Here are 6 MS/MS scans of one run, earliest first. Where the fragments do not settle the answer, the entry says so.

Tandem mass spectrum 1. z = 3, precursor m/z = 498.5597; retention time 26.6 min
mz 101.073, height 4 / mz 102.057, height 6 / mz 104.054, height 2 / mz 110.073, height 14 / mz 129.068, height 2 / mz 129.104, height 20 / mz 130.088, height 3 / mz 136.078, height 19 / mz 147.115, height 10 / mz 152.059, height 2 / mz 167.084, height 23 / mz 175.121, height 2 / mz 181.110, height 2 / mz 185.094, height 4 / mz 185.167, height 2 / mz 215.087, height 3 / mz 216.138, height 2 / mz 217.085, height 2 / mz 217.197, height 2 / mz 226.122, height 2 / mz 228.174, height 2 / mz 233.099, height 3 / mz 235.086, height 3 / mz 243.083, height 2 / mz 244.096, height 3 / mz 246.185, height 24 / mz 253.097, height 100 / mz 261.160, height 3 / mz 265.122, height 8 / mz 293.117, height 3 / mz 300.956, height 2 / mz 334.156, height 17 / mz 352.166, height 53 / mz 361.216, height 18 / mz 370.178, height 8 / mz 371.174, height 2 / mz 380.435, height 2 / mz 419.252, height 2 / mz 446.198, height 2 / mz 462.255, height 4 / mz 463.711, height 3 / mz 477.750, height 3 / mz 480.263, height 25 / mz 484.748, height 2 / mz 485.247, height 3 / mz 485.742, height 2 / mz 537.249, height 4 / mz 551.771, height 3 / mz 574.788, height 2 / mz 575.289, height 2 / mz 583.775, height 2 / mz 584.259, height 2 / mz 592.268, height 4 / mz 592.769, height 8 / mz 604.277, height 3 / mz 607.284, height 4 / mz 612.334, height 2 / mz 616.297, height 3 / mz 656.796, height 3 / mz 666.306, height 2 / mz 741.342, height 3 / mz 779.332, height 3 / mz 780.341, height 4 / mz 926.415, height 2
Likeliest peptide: YEQFGQHQN(deam)GER [0.60]; another sequence or form [0.40]
Fragment matches: imm Q = 101.073 | imm E = 102.057 | imm H = 110.073 | imm Y = 136.078 | y1 = 175.121 | a2 = 265.122 | b2 = 293.117 | y6^2 = 371.174 | y8^2 = 463.711 | y9^2 = 537.249 | y10-18^2 = 592.268 | y10-17^2 = 592.769 | y5 = 604.277 | y11-18^2 = 656.796 | y6 = 741.342 | y8 = 926.415

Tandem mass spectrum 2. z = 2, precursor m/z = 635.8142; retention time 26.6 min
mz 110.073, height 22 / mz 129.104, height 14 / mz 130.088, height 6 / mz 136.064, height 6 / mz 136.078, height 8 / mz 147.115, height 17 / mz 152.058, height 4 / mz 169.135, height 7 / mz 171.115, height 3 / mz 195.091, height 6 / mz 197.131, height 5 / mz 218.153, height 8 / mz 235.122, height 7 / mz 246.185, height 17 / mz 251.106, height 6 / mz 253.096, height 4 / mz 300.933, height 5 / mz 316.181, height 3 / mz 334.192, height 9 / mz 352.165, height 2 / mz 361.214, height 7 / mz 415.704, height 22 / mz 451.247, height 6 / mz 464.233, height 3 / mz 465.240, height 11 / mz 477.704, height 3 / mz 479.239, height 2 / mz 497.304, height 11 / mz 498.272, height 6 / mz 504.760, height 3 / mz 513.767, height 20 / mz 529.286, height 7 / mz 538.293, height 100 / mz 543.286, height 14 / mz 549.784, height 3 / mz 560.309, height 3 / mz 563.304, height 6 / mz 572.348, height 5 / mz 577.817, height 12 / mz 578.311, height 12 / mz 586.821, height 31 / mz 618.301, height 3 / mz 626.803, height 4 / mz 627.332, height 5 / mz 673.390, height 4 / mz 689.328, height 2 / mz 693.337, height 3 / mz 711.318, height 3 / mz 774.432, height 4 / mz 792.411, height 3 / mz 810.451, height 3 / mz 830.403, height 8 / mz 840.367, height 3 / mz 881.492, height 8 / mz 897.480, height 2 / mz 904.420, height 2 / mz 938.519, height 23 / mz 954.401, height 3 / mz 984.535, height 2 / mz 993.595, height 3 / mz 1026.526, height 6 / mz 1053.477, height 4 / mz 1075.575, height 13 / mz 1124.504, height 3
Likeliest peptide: N(deam)GNSSHIENVAK [0.95]
Fragment matches: imm H = 110.073 | y1-18 = 129.104 | y1-17 = 130.088 | y1 = 147.115 | y2 = 218.153 | b9^2 = 477.704 | y5-17 = 543.286 | y10^2 = 549.784 | y5 = 560.309 | precursor-18^2 = 626.803 | y6 = 673.390 | b7 = 711.318 | y7 = 810.451 | b8 = 840.367 | y8 = 897.480 | b9 = 954.401 | y9 = 984.535 | b10 = 1053.477 | b11 = 1124.504

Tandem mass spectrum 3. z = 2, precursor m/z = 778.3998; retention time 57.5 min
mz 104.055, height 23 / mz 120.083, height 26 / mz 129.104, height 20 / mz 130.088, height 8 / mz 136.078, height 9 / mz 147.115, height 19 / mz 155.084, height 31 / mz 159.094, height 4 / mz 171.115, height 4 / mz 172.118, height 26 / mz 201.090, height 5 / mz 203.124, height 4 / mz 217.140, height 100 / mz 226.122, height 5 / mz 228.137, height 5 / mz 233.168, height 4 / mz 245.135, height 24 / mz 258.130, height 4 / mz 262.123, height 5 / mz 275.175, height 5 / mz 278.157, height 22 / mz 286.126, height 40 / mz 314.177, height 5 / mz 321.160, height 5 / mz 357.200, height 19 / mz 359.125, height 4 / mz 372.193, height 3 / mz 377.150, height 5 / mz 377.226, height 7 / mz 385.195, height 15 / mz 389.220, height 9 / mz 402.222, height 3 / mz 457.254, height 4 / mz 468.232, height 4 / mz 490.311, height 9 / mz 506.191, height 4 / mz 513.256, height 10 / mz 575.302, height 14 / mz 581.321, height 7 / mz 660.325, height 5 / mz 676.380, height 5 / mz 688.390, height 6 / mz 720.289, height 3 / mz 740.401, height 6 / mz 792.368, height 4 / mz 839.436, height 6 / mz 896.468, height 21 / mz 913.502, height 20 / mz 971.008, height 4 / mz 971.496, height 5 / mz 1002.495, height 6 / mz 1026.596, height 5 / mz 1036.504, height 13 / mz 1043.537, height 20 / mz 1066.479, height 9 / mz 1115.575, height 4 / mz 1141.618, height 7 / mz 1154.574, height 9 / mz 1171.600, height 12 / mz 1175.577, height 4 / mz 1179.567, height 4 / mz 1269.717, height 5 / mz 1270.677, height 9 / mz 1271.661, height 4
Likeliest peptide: PGMVQFGYADLVMK [0.99]
Fragment matches: imm M = 104.055 | imm F = 120.083 | y1-18 = 129.104 | y1-17 = 130.088 | imm Y = 136.078 | y1 = 147.115 | b2 = 155.084 | int VQ = 228.137 | a3 = 258.130 | y2 = 278.157 | b3 = 286.126 | a4 = 357.200 | y3 = 377.226 | b4 = 385.195 | y4 = 490.311 | b5 = 513.256 | b6 = 660.325 | y6 = 676.380 | y8 = 896.468 | y9 = 1043.537 | b10 = 1066.479 | y10-17 = 1154.574 | y10 = 1171.600 | b11 = 1179.567 | y11 = 1270.677

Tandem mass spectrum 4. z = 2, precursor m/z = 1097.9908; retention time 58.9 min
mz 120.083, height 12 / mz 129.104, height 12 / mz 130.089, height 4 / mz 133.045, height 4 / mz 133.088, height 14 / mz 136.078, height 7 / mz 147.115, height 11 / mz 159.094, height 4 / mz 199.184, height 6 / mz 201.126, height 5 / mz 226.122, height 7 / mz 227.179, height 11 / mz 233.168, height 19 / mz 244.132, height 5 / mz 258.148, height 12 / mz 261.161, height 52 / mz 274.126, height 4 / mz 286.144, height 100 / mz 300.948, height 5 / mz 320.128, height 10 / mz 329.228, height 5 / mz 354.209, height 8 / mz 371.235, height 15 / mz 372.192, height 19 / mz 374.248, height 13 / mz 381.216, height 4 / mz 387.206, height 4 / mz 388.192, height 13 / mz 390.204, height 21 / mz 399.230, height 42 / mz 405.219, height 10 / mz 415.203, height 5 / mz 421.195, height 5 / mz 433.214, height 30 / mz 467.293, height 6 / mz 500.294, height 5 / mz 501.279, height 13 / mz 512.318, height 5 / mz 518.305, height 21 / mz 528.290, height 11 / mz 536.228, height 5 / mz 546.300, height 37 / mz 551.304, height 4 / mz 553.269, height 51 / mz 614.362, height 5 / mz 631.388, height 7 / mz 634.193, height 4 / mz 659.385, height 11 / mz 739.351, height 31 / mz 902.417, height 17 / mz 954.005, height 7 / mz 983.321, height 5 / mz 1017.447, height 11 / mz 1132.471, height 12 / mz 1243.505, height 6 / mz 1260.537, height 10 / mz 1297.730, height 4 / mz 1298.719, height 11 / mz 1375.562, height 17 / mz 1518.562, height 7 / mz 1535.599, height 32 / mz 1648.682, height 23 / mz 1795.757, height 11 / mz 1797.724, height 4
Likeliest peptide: GDILFLC(cam)DQDDYWYENK at M+1 [0.99]
Fragment matches: imm F = 120.083 | y1-18 = 129.104 | y1-17 = 130.089 | imm C(cam) = 133.045 | imm Y = 136.078 | y1 = 147.115 | imm W = 159.094 | int IL-28 = 199.184 | int IL = 227.179 | y2-17 = 244.132 | a3 = 258.148 | y2 = 261.161 | int LC(cam) = 274.126 | b3 = 286.144 | a4 = 371.235 | y3-18 = 372.192 | int ILF = 374.248 | b4-18 = 381.216 | y3 = 390.204 | b4 = 399.230 | int FLC(cam) = 421.195 | a5 = 518.305 | b5-18 = 528.290 | int FLC(cam)D = 536.228 | b5 = 546.300 | y4 = 553.269 | a6 = 631.388 | b6 = 659.385 | y5 = 739.351 | y6 = 902.417 | y7 = 1017.447 | y8 = 1132.471 | y9-17 = 1243.505 | y9 = 1260.537 | y10 = 1375.562 | y11-17 = 1518.562 | y11 = 1535.599 | y12 = 1648.682 | y13 = 1795.757

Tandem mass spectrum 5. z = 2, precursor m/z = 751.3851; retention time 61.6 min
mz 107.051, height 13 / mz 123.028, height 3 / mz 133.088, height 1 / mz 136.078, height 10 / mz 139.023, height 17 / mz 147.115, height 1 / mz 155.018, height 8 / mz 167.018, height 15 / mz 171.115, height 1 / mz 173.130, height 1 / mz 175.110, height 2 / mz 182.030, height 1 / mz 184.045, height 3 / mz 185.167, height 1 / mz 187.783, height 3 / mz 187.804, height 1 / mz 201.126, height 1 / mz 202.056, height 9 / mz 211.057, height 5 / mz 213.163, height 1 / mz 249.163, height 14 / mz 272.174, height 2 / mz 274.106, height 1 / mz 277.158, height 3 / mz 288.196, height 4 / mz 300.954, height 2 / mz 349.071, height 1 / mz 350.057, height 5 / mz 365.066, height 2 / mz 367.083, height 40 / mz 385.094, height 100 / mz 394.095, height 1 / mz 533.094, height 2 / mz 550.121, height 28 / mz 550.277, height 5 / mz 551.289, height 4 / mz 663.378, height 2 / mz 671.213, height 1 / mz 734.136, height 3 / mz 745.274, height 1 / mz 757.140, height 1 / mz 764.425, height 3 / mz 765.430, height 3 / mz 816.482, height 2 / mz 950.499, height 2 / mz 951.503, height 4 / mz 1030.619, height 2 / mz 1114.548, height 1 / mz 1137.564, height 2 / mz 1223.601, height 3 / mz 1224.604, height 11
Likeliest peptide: YISGEWTLPFMR at M+2 [0.65]; another sequence or form [0.35]
Fragment matches: imm Y = 136.078 | a2 = 249.163 | b2 = 277.158 | y4 = 550.277 | y5 = 663.378 | y6 = 764.425 | y6 M+1 = 765.430 | y7 = 950.499 | y7 M+1 = 951.503 | y10 = 1223.601 | y10 M+1 = 1224.604

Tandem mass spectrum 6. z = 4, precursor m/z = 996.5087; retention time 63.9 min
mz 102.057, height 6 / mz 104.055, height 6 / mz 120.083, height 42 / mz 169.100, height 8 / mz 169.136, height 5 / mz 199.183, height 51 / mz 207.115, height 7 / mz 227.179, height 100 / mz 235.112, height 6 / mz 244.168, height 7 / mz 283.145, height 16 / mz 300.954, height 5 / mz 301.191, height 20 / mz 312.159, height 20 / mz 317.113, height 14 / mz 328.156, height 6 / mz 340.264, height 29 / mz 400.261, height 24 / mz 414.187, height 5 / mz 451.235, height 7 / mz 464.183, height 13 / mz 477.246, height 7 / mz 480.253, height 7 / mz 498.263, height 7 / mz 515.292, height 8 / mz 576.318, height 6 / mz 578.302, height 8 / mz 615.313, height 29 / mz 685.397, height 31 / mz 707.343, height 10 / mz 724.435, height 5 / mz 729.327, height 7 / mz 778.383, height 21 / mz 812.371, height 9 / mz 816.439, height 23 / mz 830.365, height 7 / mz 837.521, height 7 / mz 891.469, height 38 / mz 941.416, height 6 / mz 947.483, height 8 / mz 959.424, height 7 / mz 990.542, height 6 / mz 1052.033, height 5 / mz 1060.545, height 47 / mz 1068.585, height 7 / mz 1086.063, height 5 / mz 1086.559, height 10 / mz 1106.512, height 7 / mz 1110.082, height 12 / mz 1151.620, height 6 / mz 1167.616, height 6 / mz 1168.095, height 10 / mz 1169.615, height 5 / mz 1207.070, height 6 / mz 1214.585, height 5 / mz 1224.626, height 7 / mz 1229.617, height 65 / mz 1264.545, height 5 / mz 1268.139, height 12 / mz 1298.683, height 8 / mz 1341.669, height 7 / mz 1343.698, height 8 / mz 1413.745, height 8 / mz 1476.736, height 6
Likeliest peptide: LILPVDSVC(cam)ATEFSNDVPTEIHEAIPANMMGLDVGPK at M+3 [0.99]
Fragment matches: imm E = 102.057 | imm M = 104.055 | imm F = 120.083 | int PA = 169.100 | a2 = 199.183 | int FS-28 = 207.115 | b2 = 227.179 | int FS = 235.112 | y2 = 244.168 | int PAN = 283.145 | y3 = 301.191 | int PVD = 312.159 | int SND = 317.113 | int PTE = 328.156 | b3 = 340.264 | y4 = 400.261 | int PANM = 414.187 | int IHEA = 451.235 | int FSND = 464.183 | y5-17 = 498.263 | y5 = 515.292 | int PTEIH = 578.302 | y12^2 = 615.313 | y7 = 685.397 | int PTEIHE = 707.343 | y8 = 816.439 | b8 = 837.521 | y9 = 947.483 | y20-17^2 = 1052.033 | y20^2 = 1060.545 | b10 = 1068.585 | y21^2 = 1110.082 | b11-18 = 1151.620 | y23^2 = 1224.626 | y12 = 1229.617 | y24^2 = 1268.139 | b12 = 1298.683 | y25^2 = 1341.669 | y14 = 1413.745

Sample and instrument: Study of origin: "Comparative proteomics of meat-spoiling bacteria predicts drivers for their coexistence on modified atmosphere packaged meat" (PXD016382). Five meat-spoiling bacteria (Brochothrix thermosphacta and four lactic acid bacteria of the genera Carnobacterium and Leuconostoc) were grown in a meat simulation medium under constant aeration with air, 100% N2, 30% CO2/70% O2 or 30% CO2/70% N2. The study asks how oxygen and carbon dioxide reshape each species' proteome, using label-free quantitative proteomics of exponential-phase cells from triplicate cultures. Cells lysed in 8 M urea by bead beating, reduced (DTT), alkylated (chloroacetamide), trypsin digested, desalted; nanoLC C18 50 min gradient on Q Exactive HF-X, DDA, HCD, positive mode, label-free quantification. Proteins were subjected to digestion with trypsin. Measured on Q Exactive HF-X (HCD).